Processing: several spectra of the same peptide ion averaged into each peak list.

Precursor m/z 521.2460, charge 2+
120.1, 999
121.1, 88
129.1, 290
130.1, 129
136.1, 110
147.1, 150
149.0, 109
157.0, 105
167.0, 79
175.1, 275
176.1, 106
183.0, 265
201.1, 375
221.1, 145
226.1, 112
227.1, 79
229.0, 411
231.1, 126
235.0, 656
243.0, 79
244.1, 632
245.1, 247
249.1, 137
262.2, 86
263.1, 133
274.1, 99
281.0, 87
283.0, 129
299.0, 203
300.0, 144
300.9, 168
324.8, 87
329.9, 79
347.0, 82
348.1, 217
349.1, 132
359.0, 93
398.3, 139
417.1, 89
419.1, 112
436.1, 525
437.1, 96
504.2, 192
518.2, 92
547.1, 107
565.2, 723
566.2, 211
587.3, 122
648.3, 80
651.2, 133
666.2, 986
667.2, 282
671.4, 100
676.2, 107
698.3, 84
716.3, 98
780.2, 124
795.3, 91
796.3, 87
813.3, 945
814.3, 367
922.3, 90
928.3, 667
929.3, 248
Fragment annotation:
175.1	y1 +R
262.2	y2 +S
349.1	y3 +S
436.1	y4 +S
565.2	y5 +E
666.2	y6 +T
813.3	y7 +F
928.3	y8 +D
229.0	b2 +LD
780.2	b7
157.0	y1-H2O
244.1	y2-H2O
419.1	y4-NH3
547.1	y5-H2O
795.3	y7-H2O
201.1	a2
348.1	a3
120.1	imm. F
437.1	y4 iso1
566.2	y5 iso1
667.2	y6 iso1
814.3	y7 iso1
929.3	y8 iso1
Leading candidate: LDFTESSSR
Confidence in the match: 99%
Modified residues: none
Elemental formula: C43H68N12O18
Monoisotopic mass: 1040.4775 Da
Explained intensity: 61%
Residues whose order the peaks leave open: none

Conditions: Species sampled: Zea mays. MS/MS fragmentation: HCD. Fragment tolerance: 0.5 m/z.